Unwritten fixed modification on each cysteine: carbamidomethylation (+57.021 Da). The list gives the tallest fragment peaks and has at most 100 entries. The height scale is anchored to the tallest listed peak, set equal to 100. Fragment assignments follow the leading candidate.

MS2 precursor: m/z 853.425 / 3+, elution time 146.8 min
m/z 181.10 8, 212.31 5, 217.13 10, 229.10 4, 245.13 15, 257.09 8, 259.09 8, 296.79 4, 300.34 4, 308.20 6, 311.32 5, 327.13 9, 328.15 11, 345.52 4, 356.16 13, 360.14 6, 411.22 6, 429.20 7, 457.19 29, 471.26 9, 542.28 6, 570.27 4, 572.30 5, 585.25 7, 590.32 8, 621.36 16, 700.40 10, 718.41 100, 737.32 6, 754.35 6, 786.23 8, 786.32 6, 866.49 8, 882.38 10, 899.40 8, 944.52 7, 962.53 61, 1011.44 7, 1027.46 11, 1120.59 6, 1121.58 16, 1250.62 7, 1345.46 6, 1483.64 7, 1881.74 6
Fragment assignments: 411.22 is y3, 621.36 is y5, 718.41 is y6, 962.53 is y8, 786.32 is b6, 899.40 is b7, 1027.46 is b8, 1483.64 is b12, 700.40 is y6-H2O, 944.52 is y8-H2O, 882.38 is b7-NH3, 217.13 is internal-PF-CO, 245.13 is internal-PF, 259.09 is internal-EE, 308.20 is internal-PPL, 327.13 is internal-PDN, 328.15 is internal-PTE, 360.14 is internal-TEE, 457.19 is internal-PTEE, 471.26 is internal-PPLY, 570.27 is internal-PTEEL, 754.35 is internal-PDNWLQ
Putative IDs:
* WSPDNWLQPTEELPFPPLYTK (highly likely, 90%)
Theoretical neutral mass: 2557.2529 Da
Intensity explained: 69%
Source protein: Phytanoyl-CoA dioxygenase domain-containing protein 1 (PHYHD1, A0A671W6S3)
Taxon: Sparus aurata
Stretches of unproven order: W1-W6, P9-E12, P14-F15, P17-L18, Y19-K21

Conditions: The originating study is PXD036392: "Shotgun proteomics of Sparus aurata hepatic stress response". Sample origin: Sparus aurata. Sample details: material: liver; trial: overcrowding; time: 54 days. Cleavage enzyme: trypsin. Spectra were acquired on Q Exactive.